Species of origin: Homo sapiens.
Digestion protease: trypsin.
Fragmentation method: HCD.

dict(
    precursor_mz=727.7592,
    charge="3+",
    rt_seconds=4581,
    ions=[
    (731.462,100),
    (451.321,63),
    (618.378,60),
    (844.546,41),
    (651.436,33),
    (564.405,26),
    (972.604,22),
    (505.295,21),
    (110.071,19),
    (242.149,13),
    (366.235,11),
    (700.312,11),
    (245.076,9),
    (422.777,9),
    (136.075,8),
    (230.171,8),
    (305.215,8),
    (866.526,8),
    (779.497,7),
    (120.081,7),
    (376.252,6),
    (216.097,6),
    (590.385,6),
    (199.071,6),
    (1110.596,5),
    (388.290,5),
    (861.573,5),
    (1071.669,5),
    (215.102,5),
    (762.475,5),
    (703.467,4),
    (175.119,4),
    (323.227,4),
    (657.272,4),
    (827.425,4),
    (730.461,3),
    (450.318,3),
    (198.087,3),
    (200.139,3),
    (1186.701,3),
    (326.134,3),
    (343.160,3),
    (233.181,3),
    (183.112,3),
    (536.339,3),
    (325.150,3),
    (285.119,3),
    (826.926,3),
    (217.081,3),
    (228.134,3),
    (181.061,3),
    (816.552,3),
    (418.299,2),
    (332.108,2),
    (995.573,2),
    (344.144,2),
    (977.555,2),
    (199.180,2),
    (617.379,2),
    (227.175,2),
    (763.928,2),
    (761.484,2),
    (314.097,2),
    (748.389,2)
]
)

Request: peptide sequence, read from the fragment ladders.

Precursor at m/z 727.7592 and 3+, hence neutral mass 2180.256 Da.

Stepping through the y ions from the C-terminus, beginning from water plus a proton (19.018):
y1 451.321: +432.303 = K(+304.21)
y2 564.405: +113.084 = L/I
y3 651.436: +87.031 = S
y4 779.497: +128.061 = Q
y5 866.526: +87.029 = S
y6 995.573: +129.047 = E
y7 1110.596: +115.023 = D
MH+ exceeds the last y ion by 1070.67, corresponding to residues not identified by this step

b-ion ladder, read starting at the N-terminus, from a single proton (1.007):
b1 376.252: +375.245 = A with the terminal +304.21
b2 505.295: +129.043 = E
b3 618.378: +113.083 = L/I
b4 731.462: +113.084 = L/I
b5 844.546: +113.084 = L/I
b6 972.604: +128.058 = Q
b7 1071.669: +99.065 = V
b8 1186.701: +115.032 = D

With a calculated mass of 2180.255 Da, [+304.2071]-AEILLQVDESQSIK[+304.2071] is the matched peptide. The masses do not tell L from I, so that choice is not read from the ladders.

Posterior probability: 99%
Peak assignments:
451.32  y_1
564.41  y_2
651.44  y_3
779.50  y_4
866.53  y_5
995.57  y_6
1110.60  y_7
376.25  b_1
505.30  b_2
618.38  b_3
731.46  b_4
844.55  b_5
972.60  b_6
1071.67  b_7
1186.70  b_8
761.48  y_4-H2O
762.48  y_4-NH3
977.56  y_6-H2O
590.39  a_3
703.47  a_4
816.55  a_5
198.09  SQ-H2O internal
199.07  ES-H2O internal
199.18  IL-CO internal
200.14  QV-CO internal
215.10  VD internal
216.10  SQ internal
217.08  ES internal
227.18  IL internal
228.13  QV internal
242.15  LQ internal
245.08  DE internal
314.10  DES-H2O internal
326.13  VDE-H2O internal
332.11  DES internal
343.16  QVD internal
344.14  VDE internal
305.22  intact tag